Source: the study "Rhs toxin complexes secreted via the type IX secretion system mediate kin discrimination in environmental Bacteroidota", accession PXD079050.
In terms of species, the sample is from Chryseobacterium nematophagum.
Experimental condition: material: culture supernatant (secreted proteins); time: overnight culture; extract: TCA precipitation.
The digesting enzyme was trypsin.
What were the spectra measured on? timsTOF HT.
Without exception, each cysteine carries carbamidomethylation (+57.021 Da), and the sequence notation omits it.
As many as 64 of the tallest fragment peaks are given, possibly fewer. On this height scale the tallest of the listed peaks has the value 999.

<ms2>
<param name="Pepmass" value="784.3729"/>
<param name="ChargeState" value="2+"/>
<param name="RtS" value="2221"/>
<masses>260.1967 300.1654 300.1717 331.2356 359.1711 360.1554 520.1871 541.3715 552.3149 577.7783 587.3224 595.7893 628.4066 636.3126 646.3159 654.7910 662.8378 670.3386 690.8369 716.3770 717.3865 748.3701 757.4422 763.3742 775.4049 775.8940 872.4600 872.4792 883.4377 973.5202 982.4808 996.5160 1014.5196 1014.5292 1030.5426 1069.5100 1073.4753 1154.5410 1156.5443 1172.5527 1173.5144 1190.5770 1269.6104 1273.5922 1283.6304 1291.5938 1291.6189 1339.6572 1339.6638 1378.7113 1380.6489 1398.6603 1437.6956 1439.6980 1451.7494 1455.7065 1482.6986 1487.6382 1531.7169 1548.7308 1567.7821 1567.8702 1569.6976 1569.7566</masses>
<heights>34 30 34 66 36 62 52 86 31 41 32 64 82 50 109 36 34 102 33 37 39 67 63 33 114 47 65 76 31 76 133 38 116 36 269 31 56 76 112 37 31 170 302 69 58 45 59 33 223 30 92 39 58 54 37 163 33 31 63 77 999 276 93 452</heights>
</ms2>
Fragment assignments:
mz,ion
260.1967,y2
331.2356,y3
360.1554,b3-H2O
520.1871,b4-H2O
541.3715,y5
595.7893,y11^2
628.4066,y6
646.3159,y12^2
757.4422,y7
872.4792,y8
973.5202,y9
1030.5426,y10
1172.5527,y11-H2O
1190.5770,y11
1291.6189,y12
Rank 1: EFTCGTDESPIAIK - almost certain, 99%
Modifications: only the fixed ones; Calculated mass: 1566.7236 Da; Error: +4.9 ppm; Explained intensity: 22%; Backbone bonds with an ion: 10 of 13; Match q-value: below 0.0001; Protein: T9SS C-terminal target domain-containing protein (D1632_17430, A0A3M7L5T4); Neutral mass: 1566.731 Da
Probably co-isolated: IWLSSPHMGGNELK (2+, m/z 784.90): b2 300.1717, b5 587.3224, y7 748.3701, y9 982.4808, y10 1069.5100, y11 1156.5443, y13 1455.7065